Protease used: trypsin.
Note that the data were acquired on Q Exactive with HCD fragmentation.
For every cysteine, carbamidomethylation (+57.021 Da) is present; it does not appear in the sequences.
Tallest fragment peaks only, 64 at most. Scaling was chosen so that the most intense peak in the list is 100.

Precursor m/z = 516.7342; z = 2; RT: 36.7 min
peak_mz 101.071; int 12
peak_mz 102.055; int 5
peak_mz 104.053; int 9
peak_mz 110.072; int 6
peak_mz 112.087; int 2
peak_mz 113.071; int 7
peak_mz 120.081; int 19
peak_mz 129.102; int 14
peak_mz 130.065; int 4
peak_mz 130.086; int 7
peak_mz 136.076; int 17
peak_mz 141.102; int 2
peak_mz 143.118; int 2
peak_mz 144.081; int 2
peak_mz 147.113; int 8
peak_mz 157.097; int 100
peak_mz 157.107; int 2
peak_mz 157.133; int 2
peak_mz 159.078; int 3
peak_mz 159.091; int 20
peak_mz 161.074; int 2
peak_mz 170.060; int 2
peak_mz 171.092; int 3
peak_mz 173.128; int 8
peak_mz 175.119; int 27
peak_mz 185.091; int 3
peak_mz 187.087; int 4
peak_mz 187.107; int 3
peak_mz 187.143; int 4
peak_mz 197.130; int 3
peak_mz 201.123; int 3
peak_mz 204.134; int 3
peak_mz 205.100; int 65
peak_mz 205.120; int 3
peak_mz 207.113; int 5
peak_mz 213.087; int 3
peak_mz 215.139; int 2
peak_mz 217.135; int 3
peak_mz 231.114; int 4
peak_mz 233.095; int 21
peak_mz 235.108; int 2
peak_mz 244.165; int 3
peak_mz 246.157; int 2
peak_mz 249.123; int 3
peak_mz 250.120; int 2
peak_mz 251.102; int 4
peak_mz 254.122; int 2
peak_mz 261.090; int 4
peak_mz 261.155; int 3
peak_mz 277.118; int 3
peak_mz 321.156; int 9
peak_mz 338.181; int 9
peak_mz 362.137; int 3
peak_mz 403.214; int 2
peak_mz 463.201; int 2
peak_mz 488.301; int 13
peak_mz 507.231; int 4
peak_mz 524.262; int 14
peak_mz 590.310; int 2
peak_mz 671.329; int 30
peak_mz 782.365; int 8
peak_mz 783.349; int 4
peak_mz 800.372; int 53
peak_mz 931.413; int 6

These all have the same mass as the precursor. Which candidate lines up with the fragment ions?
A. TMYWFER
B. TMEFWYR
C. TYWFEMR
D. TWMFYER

Answer: B
b and y ions matched: 4 for A, 8 for B, 2 for C and 2 for D.

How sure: 0.99
Assignments:
immonium E 102.055
immonium M 104.053
immonium R-NH3 112.087
immonium F 120.081
immonium Y 136.076
y1-H2O 157.107
immonium W 159.091
y1 175.119
a2 205.100
b2 233.095
internal EF-CO 249.123
internal ME 261.090
internal EF 277.118
y2-NH3 321.156
y2 338.181
b3 362.137
internal EFW 463.201
y3-NH3 507.231
y3 524.262
y4 671.329
y5-H2O 782.365
y5-NH3 783.349
y5 800.372
y6 931.413